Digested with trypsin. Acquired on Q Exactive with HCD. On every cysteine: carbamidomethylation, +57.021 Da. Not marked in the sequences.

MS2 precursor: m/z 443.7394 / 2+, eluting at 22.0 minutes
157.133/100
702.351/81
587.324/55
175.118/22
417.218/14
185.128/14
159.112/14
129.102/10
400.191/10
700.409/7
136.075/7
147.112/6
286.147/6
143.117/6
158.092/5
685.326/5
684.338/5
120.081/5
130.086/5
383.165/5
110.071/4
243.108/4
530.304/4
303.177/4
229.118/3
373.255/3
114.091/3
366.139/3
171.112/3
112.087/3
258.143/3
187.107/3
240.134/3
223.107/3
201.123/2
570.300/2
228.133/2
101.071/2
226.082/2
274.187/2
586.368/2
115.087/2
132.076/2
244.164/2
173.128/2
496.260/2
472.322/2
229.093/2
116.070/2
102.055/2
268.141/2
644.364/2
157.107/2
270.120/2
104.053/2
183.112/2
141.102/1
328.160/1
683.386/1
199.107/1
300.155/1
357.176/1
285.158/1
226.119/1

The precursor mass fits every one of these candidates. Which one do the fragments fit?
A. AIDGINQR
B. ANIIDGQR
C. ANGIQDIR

A, which is AIDGINQR. Ion matches (b and y): 9 for A, 2 for B and 3 for C.

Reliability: 0.99
Peak labels: 175.118 -> y1 | 303.177 -> y2 | 417.218 -> y3 | 530.304 -> y4 | 587.324 -> y5 | 702.351 -> y6 | 185.128 -> b2 | 300.155 -> b3 | 357.176 -> b4 | 157.107 -> y1-H2O | 158.092 -> y1-NH3 | 286.147 -> y2-NH3 | 400.191 -> y3-NH3 | 570.300 -> y5-NH3 | 684.338 -> y6-H2O | 685.326 -> y6-NH3 | 157.133 -> a2 | 143.117 -> internal GI-CO | 171.112 -> internal GI | 201.123 -> internal ID-CO | 228.133 -> internal IN | 229.118 -> internal ID | 243.108 -> internal NQ | 101.071 -> Imm-Q | 112.087 -> Imm-R-NH3